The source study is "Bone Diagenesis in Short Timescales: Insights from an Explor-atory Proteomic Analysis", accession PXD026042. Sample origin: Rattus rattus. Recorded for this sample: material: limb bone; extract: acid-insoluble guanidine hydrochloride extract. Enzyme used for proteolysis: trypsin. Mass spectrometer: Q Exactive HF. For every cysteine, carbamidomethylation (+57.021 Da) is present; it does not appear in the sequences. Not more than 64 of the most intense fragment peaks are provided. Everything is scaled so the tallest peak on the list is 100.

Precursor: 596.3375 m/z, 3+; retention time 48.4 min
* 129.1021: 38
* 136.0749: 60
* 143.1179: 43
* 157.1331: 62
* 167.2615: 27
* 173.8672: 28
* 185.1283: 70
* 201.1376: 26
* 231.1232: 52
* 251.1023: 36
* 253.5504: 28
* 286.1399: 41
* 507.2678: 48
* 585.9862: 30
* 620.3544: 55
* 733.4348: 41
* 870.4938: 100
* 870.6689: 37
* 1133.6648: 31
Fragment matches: 507.2678 = y(4) | 620.3544 = y(5) | 733.4348 = y(6) | 870.4938 = y(7) | 185.1283 = b(2) | 157.1331 = a(2) | 286.1399 = internal-AVD | 136.0749 = imm Y
Peptide: IAVDYLNKHLLQGFR
Confidence: fairly high
Modified residues: none; Calculated mass: 1785.9890 Da; Precursor mass error: +0.9 ppm; Matched intensity: 56%; Bond coverage: 5 of 14; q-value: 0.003; Protein match: Alpha-2-HS-glycoprotein (Ahsg, P24090); Observed mass: 1785.991 Da; Cleavage: one end was not made by the enzyme; Residues the ladder does not order: I1-A2, V3-K8, Q12-R15